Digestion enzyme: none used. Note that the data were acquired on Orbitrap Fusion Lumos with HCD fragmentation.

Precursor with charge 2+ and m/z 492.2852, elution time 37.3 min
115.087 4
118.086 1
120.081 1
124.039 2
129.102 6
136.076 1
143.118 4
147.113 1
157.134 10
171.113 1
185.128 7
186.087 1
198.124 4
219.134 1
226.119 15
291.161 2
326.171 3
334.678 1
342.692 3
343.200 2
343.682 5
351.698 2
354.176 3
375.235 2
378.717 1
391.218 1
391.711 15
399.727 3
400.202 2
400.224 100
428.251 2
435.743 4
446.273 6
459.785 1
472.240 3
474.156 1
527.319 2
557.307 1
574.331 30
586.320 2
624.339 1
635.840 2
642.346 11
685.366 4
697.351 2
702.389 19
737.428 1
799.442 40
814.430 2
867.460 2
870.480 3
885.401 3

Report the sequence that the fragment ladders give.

The 2+ precursor at m/z 492.2852 corresponds to a neutral mass of 982.556 Da.

From the C-terminus, the y series, with water plus one proton (19.018) as its origin:
y2 219.134: +200.116 = possibly L/I + S, or T + V (order not shown)
y3 375.235: +156.101 = R
y4 446.273: +71.038 = A
y5 574.331: +128.058 = Q
y6 702.389: +128.058 = Q
y7 799.442: +97.053 = P
y8 870.480: +71.038 = A
Subtracting the last y ion from MH+: 113.08 = L/I

The steps fix LAPQQAR<gap 200.116>, where a mass stands for residues that they leave open. Mass does not tell L from I, so L stands for either.

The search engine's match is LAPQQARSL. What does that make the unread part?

The gap of 200.116 is SL, calculated 200.116.
Total: 982.556 Da calculated, 982.556 Da from the precursor.

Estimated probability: 99%
Assignments: 157.134 (a2) | 185.128 (b2) | 198.124 (PQ-CO internal) | 219.134 (y2) | 226.119 (PQ internal) | 342.692 (y6-H2O²⁺) | 351.698 (y6²⁺) | 354.176 (PQQ internal) | 375.235 (y3) | 391.218 (y7-H2O²⁺) | 391.711 (y7-NH3²⁺) | 400.224 (y7²⁺) | 435.743 (y8²⁺) | 446.273 (y4) | 557.307 (y5-NH3) | 574.331 (y5) | 685.366 (y6-NH3) | 702.389 (y6) | 799.442 (y7) | 870.480 (y8)